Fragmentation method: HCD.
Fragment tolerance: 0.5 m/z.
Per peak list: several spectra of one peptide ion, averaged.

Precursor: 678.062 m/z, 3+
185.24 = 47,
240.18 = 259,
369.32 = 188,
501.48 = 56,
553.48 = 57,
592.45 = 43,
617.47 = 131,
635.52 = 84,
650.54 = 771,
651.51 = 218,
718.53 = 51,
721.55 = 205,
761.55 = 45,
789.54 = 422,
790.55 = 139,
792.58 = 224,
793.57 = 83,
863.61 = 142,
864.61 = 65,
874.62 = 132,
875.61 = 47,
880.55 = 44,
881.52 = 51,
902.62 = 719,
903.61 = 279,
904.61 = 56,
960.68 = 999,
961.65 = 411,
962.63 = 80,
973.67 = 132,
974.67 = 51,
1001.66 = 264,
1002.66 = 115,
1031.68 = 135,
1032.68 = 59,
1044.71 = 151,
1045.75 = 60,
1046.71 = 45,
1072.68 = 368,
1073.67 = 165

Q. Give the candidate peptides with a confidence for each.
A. FRVVDTALVAPAAAPALPPR - very high, 99%

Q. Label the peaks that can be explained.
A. y10 (960.68), y6 (650.54), b8 (902.62), b7 (789.54), y10 M+1 (961.65), b10 (1072.68), b8 M+1 (903.61), b9 (1001.66), y8 (792.58), y6 M+1 (651.51), y7 (721.55), y3 (369.32), b10 M+1 (1073.67), y9 (863.61), b7 M+1 (790.55), y11 (1031.68), a9 (973.67), a8 (874.62), b5 (617.47), b9 M+1 (1002.66), y8 M+1 (793.57), y9 M+1 (864.61), y11 M+1 (1032.68), y5 (553.48), b9++ (501.48), b6 (718.53), y3++ (185.24), a7 (761.55)

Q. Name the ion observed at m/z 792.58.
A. The ion observed at m/z 792.58 is y8. It represents the last 8 residues (AAPALPPR), charge 1+.